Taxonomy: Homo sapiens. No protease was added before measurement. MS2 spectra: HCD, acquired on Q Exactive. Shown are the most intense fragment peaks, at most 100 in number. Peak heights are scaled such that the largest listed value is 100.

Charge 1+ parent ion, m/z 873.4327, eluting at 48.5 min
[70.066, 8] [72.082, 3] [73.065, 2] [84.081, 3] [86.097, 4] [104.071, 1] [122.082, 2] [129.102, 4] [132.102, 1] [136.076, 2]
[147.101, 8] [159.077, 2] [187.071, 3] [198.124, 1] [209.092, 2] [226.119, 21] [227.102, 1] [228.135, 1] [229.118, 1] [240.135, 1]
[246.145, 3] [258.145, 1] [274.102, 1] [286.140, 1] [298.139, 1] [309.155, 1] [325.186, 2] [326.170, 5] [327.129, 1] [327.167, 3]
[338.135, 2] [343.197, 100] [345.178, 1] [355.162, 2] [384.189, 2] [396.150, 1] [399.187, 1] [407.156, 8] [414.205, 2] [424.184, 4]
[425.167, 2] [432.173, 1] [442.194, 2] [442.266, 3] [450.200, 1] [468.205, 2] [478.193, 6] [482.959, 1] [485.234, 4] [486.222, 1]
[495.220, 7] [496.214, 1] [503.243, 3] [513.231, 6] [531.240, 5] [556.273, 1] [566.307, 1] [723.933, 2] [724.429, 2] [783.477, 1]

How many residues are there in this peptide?
Residues: 9.

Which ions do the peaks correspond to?
ion	m/z
y2	246.145
y3	343.197
y4	442.266
b2	187.071
b3	274.102
b5	432.173
b6	531.240
y2-H2O	228.135
y3-H2O	325.186
b4-H2O	327.129
b6-H2O	513.231
a2	159.077
a6	503.243
internal PQ-CO	198.124
internal PQ	226.119
internal ASV-H2O	240.135
internal ASV	258.145
internal SASV	345.178
imm. P	70.066
imm. V	72.082

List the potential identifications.
GESASVPQV, 0.95